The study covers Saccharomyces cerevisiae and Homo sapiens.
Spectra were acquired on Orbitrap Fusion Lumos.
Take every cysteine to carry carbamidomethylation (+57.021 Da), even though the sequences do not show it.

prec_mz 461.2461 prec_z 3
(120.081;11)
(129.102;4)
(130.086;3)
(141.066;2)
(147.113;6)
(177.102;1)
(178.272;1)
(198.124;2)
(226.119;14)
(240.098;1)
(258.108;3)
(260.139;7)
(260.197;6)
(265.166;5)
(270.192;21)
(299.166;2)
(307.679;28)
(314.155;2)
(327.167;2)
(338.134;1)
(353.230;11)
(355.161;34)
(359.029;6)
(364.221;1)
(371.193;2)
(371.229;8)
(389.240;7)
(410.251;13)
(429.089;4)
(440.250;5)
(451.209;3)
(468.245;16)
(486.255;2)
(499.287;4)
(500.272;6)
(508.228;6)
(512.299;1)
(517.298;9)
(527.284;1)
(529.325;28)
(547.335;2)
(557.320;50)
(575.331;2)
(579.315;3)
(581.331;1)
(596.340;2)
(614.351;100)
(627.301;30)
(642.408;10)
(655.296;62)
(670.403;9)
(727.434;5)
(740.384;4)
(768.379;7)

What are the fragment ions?
120.081,F immonium
129.102,y(1)-18
130.086,y(1)-17
147.113,y(1)
198.124,PQ-28 internal
226.119,PQ internal
240.098,QE-18 internal
258.108,QE internal
260.197,y(2)
270.192,b(2)
299.166,y(5)-17(2+)
307.679,y(5)(2+)
353.230,b(3)-98
355.161,PQE internal
364.221,y(6)(2+)
371.193,QEI internal
371.229,y(3)-18
389.240,y(3)
410.251,b(4)-98
451.209,b(3)
468.245,LPQE internal
499.287,y(4)-18
500.272,y(4)-17
508.228,b(4)
517.298,y(4)
557.320,b(5)-98
596.340,y(5)-18
614.351,y(5)
627.301,a(5)
655.296,b(5)
670.403,b(6)-98
727.434,y(6)
740.384,a(6)
768.379,b(6)

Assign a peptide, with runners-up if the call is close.
RLT(+79.97)GFLPQEIK, 99%

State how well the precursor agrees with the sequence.
theoretical_mz=461.2462; error=-0.1 ppm.

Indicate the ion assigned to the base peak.
m/z 614.351: y(5), the last 5 residues (PQEIK), charge 1+.

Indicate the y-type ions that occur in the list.
y1, y2, y3, y4, y5 and y6.